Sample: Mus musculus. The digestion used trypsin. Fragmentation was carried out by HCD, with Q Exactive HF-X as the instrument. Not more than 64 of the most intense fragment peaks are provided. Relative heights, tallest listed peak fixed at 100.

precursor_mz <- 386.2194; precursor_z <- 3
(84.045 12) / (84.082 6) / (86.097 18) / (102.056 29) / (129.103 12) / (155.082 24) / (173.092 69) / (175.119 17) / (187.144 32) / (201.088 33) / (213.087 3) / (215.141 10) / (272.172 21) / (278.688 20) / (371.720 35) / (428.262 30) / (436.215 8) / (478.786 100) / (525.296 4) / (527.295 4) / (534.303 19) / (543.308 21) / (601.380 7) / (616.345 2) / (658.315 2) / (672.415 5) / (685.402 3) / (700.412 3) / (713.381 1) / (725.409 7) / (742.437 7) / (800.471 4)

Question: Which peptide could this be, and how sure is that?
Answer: AETIGEKRPR
Match probability: 99%

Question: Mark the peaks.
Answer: 175.119 (y1); 272.172 (y2); 278.688 (y4^2); 742.437 (y6); 371.720 (y6^2); 428.262 (y7^2); 478.786 (y8^2); 543.308 (y9^2); 201.088 (b2); 725.409 (y6-NH3); 534.303 (y9-H2O^2); 173.092 (a2); 187.144 (int TI-CO); 215.141 (int TI); 84.045 (imm(E-H2O)); 84.082 (imm(K-NH3)); 86.097 (imm(L/I)); 102.056 (imm(E))

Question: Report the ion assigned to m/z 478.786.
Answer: The ion observed at m/z 478.786 is y8^2. It represents the last 8 residues (TIGEKRPR), charge 2+.

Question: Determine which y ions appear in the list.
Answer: y1, y2, y4, y6, y7, y8 and y9.

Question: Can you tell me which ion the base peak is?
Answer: m/z 478.786, ion y8^2, the last 8 residues (TIGEKRPR), charge 2+.

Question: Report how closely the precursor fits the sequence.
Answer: The error is +0.3 ppm relative to the theoretical m/z of 386.2193.